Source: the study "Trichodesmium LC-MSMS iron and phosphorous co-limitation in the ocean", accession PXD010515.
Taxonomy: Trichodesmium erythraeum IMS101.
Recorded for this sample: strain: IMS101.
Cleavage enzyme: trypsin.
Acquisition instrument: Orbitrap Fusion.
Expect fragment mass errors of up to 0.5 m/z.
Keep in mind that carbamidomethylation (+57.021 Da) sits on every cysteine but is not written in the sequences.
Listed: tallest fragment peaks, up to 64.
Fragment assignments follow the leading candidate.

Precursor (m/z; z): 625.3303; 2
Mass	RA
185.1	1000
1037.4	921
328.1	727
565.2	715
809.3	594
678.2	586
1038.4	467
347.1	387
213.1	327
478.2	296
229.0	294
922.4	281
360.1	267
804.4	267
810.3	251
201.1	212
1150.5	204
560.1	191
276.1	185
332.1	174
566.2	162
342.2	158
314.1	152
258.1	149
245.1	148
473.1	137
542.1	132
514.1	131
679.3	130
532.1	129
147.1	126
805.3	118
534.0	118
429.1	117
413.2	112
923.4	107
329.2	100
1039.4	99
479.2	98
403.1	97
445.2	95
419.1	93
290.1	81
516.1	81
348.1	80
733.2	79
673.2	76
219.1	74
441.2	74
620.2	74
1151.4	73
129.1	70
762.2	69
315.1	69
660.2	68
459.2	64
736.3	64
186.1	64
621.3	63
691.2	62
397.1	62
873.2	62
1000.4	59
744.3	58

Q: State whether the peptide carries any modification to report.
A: No.

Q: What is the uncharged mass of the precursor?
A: The calculation (m/z − 1.00728) × 2 returns 1248.646 Da.

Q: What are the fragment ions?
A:
y1 +K	147.1
y2 +E	276.1
y3 +A	347.1
y4 +M	478.2
y5 +S	565.2
y6 +L	678.2
y7 +M	809.3
y8 +L	922.4
y9 +D	1037.4
y10 +L	1150.5
b2 +VL	213.1
b3 +D	328.1
b4 +L	441.2
y1-H2O	129.1
y2-H2O	258.1
y6-H2O	660.2
a2	185.1
a4	413.2
a7	744.3
y4+i	479.2
y5+i	566.2
y6+i	679.3
y7+i	810.3
y8+i	923.4
y9+i	1038.4
y10+i	1151.4

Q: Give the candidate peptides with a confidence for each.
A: VLDLMLSMAEK
Chance of being right: 0.99

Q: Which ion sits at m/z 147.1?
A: m/z: 147.1 | Ion: y1 | Description: the last residue (K), charge 1+

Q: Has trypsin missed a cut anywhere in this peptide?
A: The peptide contains none.